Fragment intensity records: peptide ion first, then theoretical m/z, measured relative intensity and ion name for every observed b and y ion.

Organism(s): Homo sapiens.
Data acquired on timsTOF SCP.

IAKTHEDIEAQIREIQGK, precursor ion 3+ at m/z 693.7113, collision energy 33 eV
313.223 | 409 = b3
332.193 | 53 = y3
398.203 | 999 = b7²⁺
414.271 | 321 = b4
445.277 | 368 = y4
521.804 | 64 = y9²⁺
551.330 | 123 = b5
574.320 | 117 = y5
586.325 | 608 = y10²⁺
618.815 | 292 = b11²⁺
642.867 | 280 = y11²⁺
680.373 | 251 = b6
700.381 | 403 = y12²⁺
730.421 | 374 = y6
764.902 | 350 = y13²⁺
795.400 | 292 = b7
817.928 | 456 = b14²⁺
833.431 | 345 = y14²⁺
843.505 | 158 = y7
874.471 | 187 = b15²⁺
883.955 | 257 = y15²⁺
908.484 | 380 = b8
938.500 | 619 = b16²⁺
948.003 | 362 = y16²⁺
967.010 | 549 = b17²⁺
1042.600 | 403 = y9
1108.563 | 240 = b10
1171.643 | 350 = y10

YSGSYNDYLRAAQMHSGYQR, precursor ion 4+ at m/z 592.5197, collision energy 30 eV
251.103 | 382 = b2
374.180 | 612 = y6²⁺
395.156 | 225 = b4
439.701 | 382 = y7²⁺
466.241 | 274 = y3
503.730 | 289 = y8²⁺
523.262 | 465 = y4
539.248 | 284 = y9²⁺
558.219 | 407 = b5
610.273 | 245 = b10²⁺
610.294 | 999 = y5
652.817 | 108 = y11²⁺
709.359 | 284 = y12²⁺
747.353 | 264 = y6
790.891 | 299 = y13²⁺
848.405 | 353 = y14²⁺
878.394 | 255 = y7
879.389 | 162 = b15²⁺
905.426 | 103 = y15²⁺
1006.452 | 289 = y8
1058.984 | 289 = y18²⁺

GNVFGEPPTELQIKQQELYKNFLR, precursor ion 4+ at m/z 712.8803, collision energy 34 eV
271.140 | 701 = b3
288.203 | 106 = y2
475.230 | 106 = b5
549.314 | 595 = y4
604.273 | 276 = b6
605.833 | 425 = y9²⁺
669.862 | 999 = y10²⁺
677.409 | 701 = y5
733.909 | 276 = y11²⁺
755.899 | 723 = b14²⁺
840.473 | 255 = y6
911.023 | 670 = y14²⁺
953.557 | 638 = y7
975.544 | 819 = y15²⁺
1026.068 | 563 = y16²⁺
1082.599 | 712 = y8

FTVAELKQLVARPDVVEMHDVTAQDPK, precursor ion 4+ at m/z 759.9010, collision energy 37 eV
244.166 | 875 = y2
249.123 | 828 = b2
348.192 | 856 = b3
419.229 | 247 = b4
487.251 | 95 = y4
505.749 | 590 = y9²⁺
548.271 | 295 = b5
558.288 | 380 = y5
571.269 | 999 = y10²⁺
659.336 | 447 = y6
661.356 | 314 = b6
758.404 | 704 = y7
784.943 | 380 = b14²⁺
834.478 | 228 = b15²⁺
873.431 | 571 = y8
1010.490 | 114 = y9
1030.593 | 133 = b9

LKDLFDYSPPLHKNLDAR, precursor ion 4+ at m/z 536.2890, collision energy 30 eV
242.186 | 338 = b2
246.156 | 999 = y2
357.213 | 227 = b3
358.706 | 261 = y6²⁺
361.183 | 184 = y3
427.236 | 258 = y7²⁺
470.297 | 77 = b4
474.267 | 261 = y4
483.778 | 135 = y8²⁺
532.304 | 188 = y9²⁺
540.274 | 77 = b9²⁺
580.830 | 284 = y10²⁺
588.310 | 200 = y5
617.366 | 192 = b5
624.346 | 353 = y11²⁺
645.342 | 165 = b11²⁺
705.878 | 246 = y12²⁺
716.405 | 307 = y6
732.393 | 215 = b6
763.392 | 227 = y13²⁺
853.464 | 350 = y7
895.456 | 284 = b7
966.548 | 85 = y8
1063.601 | 142 = y9

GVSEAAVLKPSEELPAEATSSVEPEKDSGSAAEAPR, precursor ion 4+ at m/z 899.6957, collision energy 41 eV
343.209 | 381 = y3
373.172 | 288 = b4
423.209 | 76 = y9²⁺
444.209 | 999 = b5
472.251 | 390 = y4
515.246 | 542 = b6
520.293 | 440 = b11²⁺
543.289 | 364 = y5
614.314 | 483 = b7
614.326 | 245 = y6
649.335 | 474 = b13²⁺
657.818 | 567 = y13²⁺
722.339 | 618 = y14²⁺
727.398 | 483 = b8
771.873 | 390 = y15²⁺
815.389 | 279 = y16²⁺
854.444 | 406 = b17²⁺
855.493 | 423 = b9
909.429 | 356 = y18²⁺
960.438 | 169 = y10
1009.469 | 423 = y20²⁺
1093.514 | 237 = y22²⁺

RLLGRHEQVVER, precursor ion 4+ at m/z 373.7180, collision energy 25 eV
270.192 | 672 = b2
298.703 | 999 = b5²⁺
304.162 | 90 = y2
367.233 | 483 = b6²⁺
403.230 | 262 = y3
431.754 | 663 = b7²⁺
440.298 | 516 = b4
495.783 | 532 = b8²⁺
502.298 | 745 = y4
545.317 | 401 = b9²⁺
596.399 | 172 = b5
630.357 | 147 = y5
759.400 | 197 = y6

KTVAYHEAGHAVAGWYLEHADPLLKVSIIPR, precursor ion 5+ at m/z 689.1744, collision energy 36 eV
272.172 | 577 = y2
385.256 | 503 = y3
415.214 | 382 = b7²⁺
463.313 | 333 = y8²⁺
479.243 | 374 = b9²⁺
498.340 | 699 = y4
519.855 | 569 = y9²⁺
547.773 | 430 = b10²⁺
563.319 | 146 = b5
568.382 | 447 = y10²⁺
583.291 | 641 = b11²⁺
585.372 | 910 = y5
632.825 | 455 = b12²⁺
661.414 | 447 = y12²⁺
668.344 | 885 = b13²⁺
684.440 | 999 = y6
696.855 | 715 = b14²⁺
729.943 | 804 = y13²⁺
789.894 | 918 = b15²⁺
794.464 | 89 = y14²⁺
812.535 | 341 = y7
829.420 | 219 = b7
851.007 | 89 = y15²⁺
925.619 | 252 = y8
957.479 | 390 = b9
1089.607 | 422 = y19²⁺
1135.756 | 374 = y10
1154.051 | 560 = b21²⁺

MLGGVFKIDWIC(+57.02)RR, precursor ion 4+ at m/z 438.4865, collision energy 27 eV
302.671 | 60 = y4²⁺
331.220 | 509 = y2
359.175 | 457 = b4
395.711 | 807 = y5²⁺
453.224 | 655 = y6²⁺
491.251 | 390 = y3
509.766 | 443 = y7²⁺
573.814 | 999 = y8²⁺
574.302 | 298 = b10²⁺
647.348 | 576 = y9²⁺
725.393 | 205 = y11²⁺
733.407 | 278 = b7
753.904 | 139 = y12²⁺

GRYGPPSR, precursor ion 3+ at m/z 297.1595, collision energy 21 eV
262.151 | 895 = y2
266.137 | 953 = b5²⁺
359.204 | 732 = y3
377.193 | 813 = b3
434.215 | 999 = b4
456.257 | 511 = y4
531.267 | 232 = b5

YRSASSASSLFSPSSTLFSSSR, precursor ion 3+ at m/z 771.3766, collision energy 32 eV
262.151 | 488 = y2
320.172 | 185 = b2
349.183 | 67 = y3
362.175 | 422 = b7²⁺
436.215 | 392 = y4
449.207 | 303 = b9²⁺
478.241 | 629 = b4
505.749 | 466 = b10²⁺
534.770 | 999 = y10²⁺
565.273 | 710 = b5
578.286 | 555 = y11²⁺
579.283 | 178 = b11²⁺
583.283 | 385 = y5
622.799 | 496 = b12²⁺
651.820 | 178 = y12²⁺
652.305 | 252 = b6
671.325 | 525 = b13²⁺
696.367 | 318 = y6
723.342 | 141 = b7
751.878 | 274 = y14²⁺
758.357 | 437 = b15²⁺
795.394 | 363 = y15²⁺
797.415 | 496 = y7
810.374 | 274 = b8
884.447 | 333 = y8
897.406 | 555 = b9
971.479 | 133 = y9
982.473 | 237 = b19²⁺
1010.490 | 244 = b10
1068.532 | 392 = y10
1155.564 | 141 = y11
1157.559 | 96 = b11
1302.632 | 422 = y12

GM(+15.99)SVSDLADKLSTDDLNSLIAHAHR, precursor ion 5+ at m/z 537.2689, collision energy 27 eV
292.096 | 394 = b3
391.165 | 136 = b4
409.243 | 999 = y7²⁺
452.759 | 946 = y8²⁺
509.781 | 553 = y9²⁺
520.274 | 386 = y4
591.311 | 530 = y5
593.224 | 666 = b6
623.836 | 409 = y11²⁺
704.395 | 363 = y6
892.372 | 250 = b9

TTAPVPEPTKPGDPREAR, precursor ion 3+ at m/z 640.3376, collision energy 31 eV
246.156 | 346 = y2
266.154 | 426 = y4²⁺
314.680 | 999 = y5²⁺
371.193 | 846 = b4
375.199 | 142 = y3
449.230 | 250 = y8²⁺
470.261 | 403 = b5
513.278 | 414 = y9²⁺
563.802 | 409 = y10²⁺
567.314 | 352 = b6
612.328 | 363 = y11²⁺
628.353 | 272 = y5
676.849 | 568 = y12²⁺
725.376 | 902 = y13²⁺
823.436 | 358 = y15²⁺
837.428 | 136 = b16²⁺
897.454 | 148 = y8
1025.549 | 79 = y9